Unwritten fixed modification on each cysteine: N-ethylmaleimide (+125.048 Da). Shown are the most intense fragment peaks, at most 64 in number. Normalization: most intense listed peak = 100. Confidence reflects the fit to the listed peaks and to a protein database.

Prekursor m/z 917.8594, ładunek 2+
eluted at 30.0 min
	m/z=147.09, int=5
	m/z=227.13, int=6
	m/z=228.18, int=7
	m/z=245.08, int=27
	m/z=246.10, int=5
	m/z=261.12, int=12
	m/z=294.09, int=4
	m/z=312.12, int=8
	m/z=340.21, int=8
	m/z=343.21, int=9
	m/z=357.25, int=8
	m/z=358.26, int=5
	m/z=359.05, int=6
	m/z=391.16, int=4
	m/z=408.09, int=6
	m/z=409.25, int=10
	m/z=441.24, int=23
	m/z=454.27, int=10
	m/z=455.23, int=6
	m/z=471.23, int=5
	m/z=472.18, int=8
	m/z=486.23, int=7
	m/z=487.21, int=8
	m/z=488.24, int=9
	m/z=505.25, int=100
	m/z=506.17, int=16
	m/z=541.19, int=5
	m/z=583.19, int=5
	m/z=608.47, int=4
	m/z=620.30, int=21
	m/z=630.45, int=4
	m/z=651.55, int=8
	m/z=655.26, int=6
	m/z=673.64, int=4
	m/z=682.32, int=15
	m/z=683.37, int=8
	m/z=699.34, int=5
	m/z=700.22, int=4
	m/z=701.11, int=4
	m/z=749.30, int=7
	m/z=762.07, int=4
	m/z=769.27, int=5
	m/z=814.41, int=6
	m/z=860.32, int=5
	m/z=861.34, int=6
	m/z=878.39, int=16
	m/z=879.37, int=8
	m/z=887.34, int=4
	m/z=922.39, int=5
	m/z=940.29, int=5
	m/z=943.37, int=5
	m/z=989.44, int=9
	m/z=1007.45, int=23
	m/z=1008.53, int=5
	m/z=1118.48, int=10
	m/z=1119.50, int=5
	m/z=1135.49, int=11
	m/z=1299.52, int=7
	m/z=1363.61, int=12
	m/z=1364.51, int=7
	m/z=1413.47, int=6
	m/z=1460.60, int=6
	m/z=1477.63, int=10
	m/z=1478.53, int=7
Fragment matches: 147.09: y1, 261.12: y2, 408.09: y3, 505.25: y4, 620.30: y5, 749.30: y6, 878.39: y7, 1007.45: y8, 1135.49: y9, 1363.61: y10, 1477.63: y11, 245.08: b2, 472.18: b4, 391.16: y3-NH3, 487.21: y4-H2O, 488.24: y4-NH3, 860.32: y7-H2O, 861.34: y7-NH3, 989.44: y8-H2O, 1118.48: y9-NH3, 1460.60: y11-NH3, 227.13: b2-H2O, 340.21: b3-H2O, 454.27: b4-H2O, 682.32: b5-H2O, 940.29: b7-NH3, 506.17: y4 iso1, 879.37: y7 iso1, 1008.53: y8 iso1, 1119.50: y9-NH3 iso1, 1364.51: y10 iso1, 1478.53: y11 iso1
Candidate: EDLNCQEEEDPM[Oxidation]NK
ID confidence: firm, 99%
Modified residues: oxidation on M12
Chemical formula: C72H111N19O33S2
Precursor mass error: +0.5 ppm
Share of listed intensity explained: 67%
Residues the ladder does not order: E1-D2

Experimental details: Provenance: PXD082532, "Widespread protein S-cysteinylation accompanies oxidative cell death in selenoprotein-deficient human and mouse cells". Species listed for the study: Homo sapiens and Mus musculus. Conditions of this sample: extract: in-gel tryptic digest. Enzymatic digestion was performed using trypsin. Acquired on Orbitrap Fusion Lumos with HCD. Fragment masses are of low resolution, good to about 0.5 m/z.